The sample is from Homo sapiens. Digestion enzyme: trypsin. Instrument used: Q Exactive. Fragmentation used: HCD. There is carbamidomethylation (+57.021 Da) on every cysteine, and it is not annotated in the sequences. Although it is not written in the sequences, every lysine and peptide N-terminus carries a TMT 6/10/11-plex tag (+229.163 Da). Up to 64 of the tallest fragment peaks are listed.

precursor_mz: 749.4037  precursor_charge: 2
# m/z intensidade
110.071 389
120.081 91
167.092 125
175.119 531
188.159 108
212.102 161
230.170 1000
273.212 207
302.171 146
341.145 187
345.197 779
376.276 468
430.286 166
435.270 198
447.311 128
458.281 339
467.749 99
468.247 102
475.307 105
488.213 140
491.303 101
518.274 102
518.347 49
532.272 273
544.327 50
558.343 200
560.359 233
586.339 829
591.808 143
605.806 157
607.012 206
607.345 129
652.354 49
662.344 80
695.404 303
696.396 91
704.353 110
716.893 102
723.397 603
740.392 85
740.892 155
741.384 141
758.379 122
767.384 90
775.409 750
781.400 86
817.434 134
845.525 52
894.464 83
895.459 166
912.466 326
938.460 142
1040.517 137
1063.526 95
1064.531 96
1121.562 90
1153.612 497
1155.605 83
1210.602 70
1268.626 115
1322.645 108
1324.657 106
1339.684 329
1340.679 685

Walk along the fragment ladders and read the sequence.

With a charge of 2+, the precursor at m/z 749.4037 amounts to 1496.793 Da as a neutral molecule.

y series, read from the C-terminus, starting from water plus a proton (19.018):
y1 175.119: +156.101 = R
y3 435.270: +260.151 = maybe F + L/I; order not shown
y? 775.409: +340.139 = a gap of unknown composition
y? 912.466: +137.057 = H
y? 1040.517: +128.051 = Q
y? 1153.612: +113.095 = L/I
From the end of the y ladder to the whole peptide (MH+): 344.19 = D with the terminal +229.16

We read the b series from the N-terminus, starting from a proton (1.007):
b1 345.197: +344.190 = D with the terminal +229.16
b2 458.281: +113.084 = L/I
b3 586.339: +128.058 = Q
b4 723.397: +137.058 = H
b? 1063.526: +340.129 = a gap of unknown composition
b? 1210.602: +147.076 = F
What remains between the final b ion and the whole peptide (MH+, less water)? 269.19 = maybe L/I + R; order not shown

Joining the ladders at b 1210.602 and y 175.119: 113.09 = L/I

These steps get as far as DLQH{340.129}FLR, leaving the gaps open. L is written for L/I.

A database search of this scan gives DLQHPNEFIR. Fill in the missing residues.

The gap of 340.129 is PNE, calculated 340.138.
Whole peptide: calculated 1496.794 Da, measured 1496.793.

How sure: 99%
What each peak is:
110.071 imm. H
120.081 imm. F
175.119 y1
212.102 internal-PN
230.170 whole tag
341.145 internal-PNE
345.197 b1
430.286 a2
435.270 y3
458.281 b2
467.749 b6^2+
468.247 b6^2+ 13C
488.213 internal-PNEF
532.272 b7^2+
558.343 a3
586.339 b3
605.806 b8^2+
662.344 b9^2+
695.404 a4
723.397 b4
740.392 p-18^2+
740.892 p-17^2+
758.379 y6-17
775.409 y6
894.464 y7-18
912.466 y7
1040.517 y8
1063.526 b7
1064.531 b7 13C
1153.612 y9
1210.602 b8